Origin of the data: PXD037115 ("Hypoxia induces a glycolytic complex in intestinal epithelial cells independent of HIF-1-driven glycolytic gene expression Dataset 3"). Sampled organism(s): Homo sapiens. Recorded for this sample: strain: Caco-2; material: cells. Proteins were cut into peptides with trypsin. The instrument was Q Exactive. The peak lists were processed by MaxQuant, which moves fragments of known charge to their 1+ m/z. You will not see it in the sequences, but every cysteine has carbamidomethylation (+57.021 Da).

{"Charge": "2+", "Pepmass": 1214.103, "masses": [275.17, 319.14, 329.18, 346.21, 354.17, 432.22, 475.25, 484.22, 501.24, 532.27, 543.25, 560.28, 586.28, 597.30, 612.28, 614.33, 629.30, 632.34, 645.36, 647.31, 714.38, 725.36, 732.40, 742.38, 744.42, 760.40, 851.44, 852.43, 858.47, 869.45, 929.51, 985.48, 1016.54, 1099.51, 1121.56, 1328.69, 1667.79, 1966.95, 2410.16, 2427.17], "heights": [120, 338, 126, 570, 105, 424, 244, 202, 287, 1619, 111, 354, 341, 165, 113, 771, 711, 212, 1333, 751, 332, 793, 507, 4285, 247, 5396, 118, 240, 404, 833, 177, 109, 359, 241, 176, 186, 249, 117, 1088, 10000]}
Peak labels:
319.14 → b3
329.18 → y3-H2O
432.22 → b4
543.25 → b5-NH3
560.28 → b5
629.30 → b6-H2O
647.31 → b6
732.40 → a7
742.38 → b7-H2O
760.40 → b7
Call: NGFIQSLKDDPSVSKEILAEAK and a calcium ion in place of two protons (+37.947 Da), position not fixed by the fragments [0.40] / something unlisted [0.60]
Observed mass: 2426.191 Da